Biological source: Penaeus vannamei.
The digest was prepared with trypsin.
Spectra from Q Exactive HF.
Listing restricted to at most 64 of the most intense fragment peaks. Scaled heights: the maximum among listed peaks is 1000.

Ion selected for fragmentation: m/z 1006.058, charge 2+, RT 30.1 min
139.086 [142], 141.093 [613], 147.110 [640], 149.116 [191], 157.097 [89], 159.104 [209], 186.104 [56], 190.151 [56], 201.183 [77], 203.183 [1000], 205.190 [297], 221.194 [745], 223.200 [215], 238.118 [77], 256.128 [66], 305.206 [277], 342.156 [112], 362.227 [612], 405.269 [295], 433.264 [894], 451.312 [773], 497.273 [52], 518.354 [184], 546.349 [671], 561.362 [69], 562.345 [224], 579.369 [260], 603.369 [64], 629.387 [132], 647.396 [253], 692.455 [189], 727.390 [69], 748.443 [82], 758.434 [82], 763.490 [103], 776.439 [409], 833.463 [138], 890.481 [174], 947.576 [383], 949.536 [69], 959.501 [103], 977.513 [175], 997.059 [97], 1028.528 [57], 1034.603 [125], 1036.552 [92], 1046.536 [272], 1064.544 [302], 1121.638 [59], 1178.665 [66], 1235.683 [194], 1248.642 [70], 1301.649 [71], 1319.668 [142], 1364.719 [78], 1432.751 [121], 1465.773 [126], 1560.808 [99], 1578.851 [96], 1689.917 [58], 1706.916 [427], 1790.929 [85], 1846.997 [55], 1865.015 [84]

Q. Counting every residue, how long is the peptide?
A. 15 residues.

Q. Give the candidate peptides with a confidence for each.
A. [iTRAQ8plex]-GALTEGGSSPSALQK[iTRAQ8plex]
ID confidence: 0.99

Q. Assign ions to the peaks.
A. 238.118 -> internal-PSA-18, 256.128 -> internal-PSA, 362.227 -> b1, 405.269 -> a2, 433.264 -> b2, 451.312 -> y1, 518.354 -> a3, 546.349 -> b3, 561.362 -> y2-18, 562.345 -> y2-17, 579.369 -> y2, 629.387 -> b4-18, 647.396 -> b4, 692.455 -> y3, 748.443 -> a5, 758.434 -> b5-18, 763.490 -> y4, 776.439 -> b5, 833.463 -> b6, 890.481 -> b7, 947.576 -> y6, 959.501 -> b8-18, 977.513 -> b8, 997.059 -> precursor-18^2, 1034.603 -> y7, 1036.552 -> a9, 1046.536 -> b9-18, 1064.544 -> b9, 1121.638 -> y8, 1178.665 -> y9, 1235.683 -> y10, 1248.642 -> b11, 1301.649 -> b12-18, 1319.668 -> b12, 1364.719 -> y11, 1432.751 -> b13, 1465.773 -> y12, 1560.808 -> b14, 1578.851 -> y13

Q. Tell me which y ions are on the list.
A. y1, y2, y3, y4, y6, y7, y8, y9, y10, y11, y12 and y13.